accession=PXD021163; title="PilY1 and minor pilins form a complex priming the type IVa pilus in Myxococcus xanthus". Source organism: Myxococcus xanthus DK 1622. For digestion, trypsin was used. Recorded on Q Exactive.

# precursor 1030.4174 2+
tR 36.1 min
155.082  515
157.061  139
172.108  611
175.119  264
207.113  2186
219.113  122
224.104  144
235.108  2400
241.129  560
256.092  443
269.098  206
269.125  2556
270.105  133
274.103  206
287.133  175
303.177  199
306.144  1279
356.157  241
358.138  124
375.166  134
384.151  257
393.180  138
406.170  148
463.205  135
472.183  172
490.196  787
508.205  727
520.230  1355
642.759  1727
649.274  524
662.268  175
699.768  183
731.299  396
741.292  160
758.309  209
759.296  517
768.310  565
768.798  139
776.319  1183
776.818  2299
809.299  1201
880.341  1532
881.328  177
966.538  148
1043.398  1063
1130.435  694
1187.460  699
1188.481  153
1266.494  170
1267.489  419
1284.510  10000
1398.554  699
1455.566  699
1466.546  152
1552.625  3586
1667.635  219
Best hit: SFASDPGNPGSYAC[+57.0215]EGC[+57.0215]QR
Probability correct: 99%
Modified residues: carbamidomethylation on C14 and carbamidomethylation on C17
Formula: C83H122N26O32S2
Matched intensity: 91%
From protein: Caib/baif family protein (MXAN_1990, Q1DAU9)
Protein positions: 46-64
Organism: Myxococcus xanthus
Peak identities: 175.119 y1 | 303.177 y2 | 463.205 y3 | 520.230 y4 | 649.274 y5 | 809.299 y6 | 880.341 y7 | 1043.398 y8 | 1130.435 y9 | 1187.460 y10 | 1284.510 y11 | 642.759 y11++ | 1398.554 y12 | 1455.566 y13 | 1552.625 y14 | 776.818 y14++ | 1667.635 y15 | 235.108 b2 | 306.144 b3 | 393.180 b4 | 508.205 b5 | 662.268 b7 | 776.319 b8 | 1266.494 y11-H2O | 1267.489 y11-NH3 | 768.310 y14-NH3++ | 375.166 b4-H2O | 490.196 b5-H2O | 758.309 b8-H2O | 759.296 b8-NH3 | 207.113 a2 | 155.082 int. PG | 219.113 int. FA | 256.092 int. ASD-H2O | 269.125 int. PGN | 274.103 int. ASD | 356.157 int. NPGS | 384.151 int. DPGN